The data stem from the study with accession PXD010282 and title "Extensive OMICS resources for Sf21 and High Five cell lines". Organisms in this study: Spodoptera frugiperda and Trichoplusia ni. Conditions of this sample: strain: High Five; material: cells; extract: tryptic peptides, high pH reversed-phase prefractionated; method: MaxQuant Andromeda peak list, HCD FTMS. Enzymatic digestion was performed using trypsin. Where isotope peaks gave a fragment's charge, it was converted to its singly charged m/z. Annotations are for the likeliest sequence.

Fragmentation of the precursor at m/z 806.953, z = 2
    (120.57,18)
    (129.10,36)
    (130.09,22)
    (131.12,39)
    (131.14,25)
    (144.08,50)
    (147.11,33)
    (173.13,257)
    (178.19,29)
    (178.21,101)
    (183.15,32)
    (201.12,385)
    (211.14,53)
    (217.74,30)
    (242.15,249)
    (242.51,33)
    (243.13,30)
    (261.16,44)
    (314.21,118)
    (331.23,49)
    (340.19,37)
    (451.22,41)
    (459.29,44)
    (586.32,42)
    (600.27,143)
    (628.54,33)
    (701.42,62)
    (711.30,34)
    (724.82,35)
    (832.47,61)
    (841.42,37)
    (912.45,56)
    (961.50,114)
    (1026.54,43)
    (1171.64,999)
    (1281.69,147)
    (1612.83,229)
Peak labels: [(147.11, "y1 +K"), (331.23, "y3 +AL"), (459.29, "y4 +Q"), (701.42, "y6 +EI"), (832.47, "y7 +M"), (961.50, "y8 +E"), (1171.64, "y10 +PL"), (586.32, "y10++"), (201.12, "b2 +SI"), (314.21, "b3 +I"), (129.10, "y1-H2O"), (130.09, "y1-NH3"), (1281.69, "y11-H2O"), (173.13, "a2"), (183.15, "int(PL-CO)"), (211.14, "int(PL)"), (242.15, "int(IQ)"), (243.13, "int(LE)"), (340.19, "int(PLE)"), (600.27, "int(PLEME)")]
Possible identities:
1) SIIQPLEMEIQALK - 99%
PTMs: none | Molecular formula: C72H125N17O22S | Calculated mass: 1611.8906 Da | Share of listed intensity explained: 77% | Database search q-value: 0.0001 | From protein: Rab GTPase-binding effector protein 1 isoform X1 (LOC113502180, A0A7E5WFD3) | Location: 167-180 | Organism: Trichoplusia ni | Order not shown by the fragments: S1-I2, P5-L6, E9-I10, A12-L13